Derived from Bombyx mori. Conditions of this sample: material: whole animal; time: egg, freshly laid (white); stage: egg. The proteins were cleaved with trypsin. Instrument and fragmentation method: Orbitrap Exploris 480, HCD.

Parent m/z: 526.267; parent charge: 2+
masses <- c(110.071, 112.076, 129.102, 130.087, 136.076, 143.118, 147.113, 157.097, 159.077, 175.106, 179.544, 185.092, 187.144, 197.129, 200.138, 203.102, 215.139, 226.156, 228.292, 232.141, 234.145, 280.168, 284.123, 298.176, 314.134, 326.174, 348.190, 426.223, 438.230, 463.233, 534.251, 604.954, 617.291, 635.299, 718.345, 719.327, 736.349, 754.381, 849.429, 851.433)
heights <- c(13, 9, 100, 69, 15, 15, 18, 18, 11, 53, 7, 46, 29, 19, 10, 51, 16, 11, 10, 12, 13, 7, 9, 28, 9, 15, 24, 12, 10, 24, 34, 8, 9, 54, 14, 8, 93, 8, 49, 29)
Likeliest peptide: TTITTGENSK
How sure: 0.99
Molecular formula: C42H74N12O19 | Calculated mass: 1050.5193 Da | Matched intensity: 75% | From protein: ER membrane protein complex subunit 10 (A0A8R2AN93) | Taxon: Bombyx mori | Neutral mass: 1050.519 Da
What each peak is:
147.113,y1
234.145,y2
348.190,y3
534.251,y5
635.299,y6
736.349,y7
849.429,y8
203.102,b2
129.102,y1-18
130.087,y1-17
617.291,y6-18
718.345,y7-18
719.327,y7-17
185.092,b2-18
298.176,b3-18
175.106,a2
159.077,int(TG)
187.144,int(TI-28)
197.129,int(TI-18)
215.139,int(TI)